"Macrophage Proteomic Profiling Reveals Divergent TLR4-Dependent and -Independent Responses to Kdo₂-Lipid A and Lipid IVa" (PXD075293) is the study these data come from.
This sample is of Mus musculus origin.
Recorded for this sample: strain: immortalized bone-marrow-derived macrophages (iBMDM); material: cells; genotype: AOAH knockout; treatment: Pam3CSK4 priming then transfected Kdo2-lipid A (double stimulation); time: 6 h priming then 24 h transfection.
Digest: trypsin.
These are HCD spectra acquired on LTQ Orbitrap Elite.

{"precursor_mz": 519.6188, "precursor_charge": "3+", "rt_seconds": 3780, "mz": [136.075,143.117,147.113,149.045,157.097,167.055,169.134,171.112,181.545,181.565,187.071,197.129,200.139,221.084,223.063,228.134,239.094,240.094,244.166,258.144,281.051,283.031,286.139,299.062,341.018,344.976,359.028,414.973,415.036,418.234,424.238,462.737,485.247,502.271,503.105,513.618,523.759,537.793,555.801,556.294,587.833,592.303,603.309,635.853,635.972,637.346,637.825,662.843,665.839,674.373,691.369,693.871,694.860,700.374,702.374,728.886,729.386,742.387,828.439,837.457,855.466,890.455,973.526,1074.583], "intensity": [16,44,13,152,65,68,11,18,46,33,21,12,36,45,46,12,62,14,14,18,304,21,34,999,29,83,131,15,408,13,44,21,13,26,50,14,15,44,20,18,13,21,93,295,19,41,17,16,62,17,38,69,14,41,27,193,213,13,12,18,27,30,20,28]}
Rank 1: GLIYHASLVGQSSPK
Estimated probability: 90%
Also possible: VGEPVALSEEERLK picked at isotope +1 (5%)
Mods: none
Monoisotopic mass: 1555.8358 Da
Precursor error: -0.8 ppm
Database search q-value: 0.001
Protein: Nucleolar protein 58 (Nop58, Q6DFW4)
Location: 339-353
Organism: Mus musculus
Measured neutral mass: 1555.835 Da
Assignments for the first candidate:
y1 147.11
y2 244.17
y6 603.31
y7 702.37
y10 973.53
y11 2+ 555.80
y13 2+ 693.87
b2 171.11
b7 742.39
b8 855.47
y3-H2O 2+ 157.10
b6-H2O 637.35
b8-H2O 837.46
a2 143.12
precursor-H2O 3+ 513.62
immonium Y 136.08